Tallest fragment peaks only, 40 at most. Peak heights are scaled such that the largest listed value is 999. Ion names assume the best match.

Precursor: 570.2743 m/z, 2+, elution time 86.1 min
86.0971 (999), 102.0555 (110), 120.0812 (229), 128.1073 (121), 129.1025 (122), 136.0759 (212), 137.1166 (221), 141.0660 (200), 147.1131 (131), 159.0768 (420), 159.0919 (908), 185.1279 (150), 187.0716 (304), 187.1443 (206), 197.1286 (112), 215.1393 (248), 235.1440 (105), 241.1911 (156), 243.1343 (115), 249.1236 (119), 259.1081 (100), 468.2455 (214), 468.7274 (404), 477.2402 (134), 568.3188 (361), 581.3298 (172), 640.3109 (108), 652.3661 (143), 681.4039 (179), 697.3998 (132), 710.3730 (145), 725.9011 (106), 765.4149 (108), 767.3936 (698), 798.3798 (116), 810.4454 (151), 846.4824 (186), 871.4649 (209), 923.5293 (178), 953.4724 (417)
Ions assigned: 147.1131 = y1 | 468.2455 = y4 | 581.3298 = y5 | 710.3730 = y6 | 767.3936 = y7 | 953.4724 = y8 | 477.2402 = y8^2+ | 187.0716 = b2 | 129.1025 = y1-H2O | 468.7274 = y8-NH3^2+ | 159.0768 = a2 | 215.1393 = internal EI-CO | 243.1343 = internal EI | 86.0971 = imm L/I | 102.0555 = imm E | 120.0812 = imm F | 159.0919 = imm W
Sequence: GEWGEISSFK
Certainty: 0.99
Next best: none found
PTMs: none | Theoretical neutral mass: 1138.5295 Da | Precursor mass error: +4.0 ppm | Explained intensity: 61% | Bond coverage: 6 of 9 | Neutral mass: 1138.534 Da | Residues the ladder does not order: G1-E2, S7-F9

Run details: Source organism: Drosophila melanogaster. The study asks how the E3 ubiquitin ligase Hakai contributes to the m6A mRNA methyltransferase complex in Drosophila S2R+ cells. Proteome analyses compared Hakai-depleted cells with lacZ dsRNA control cells using SILAC forward and reverse label swaps, and label-free proteomes were acquired for control knockdowns. Protein digestion was performed with trypsin. For these measurements the instrument was Q Exactive Plus and fragmentation was done by HCD.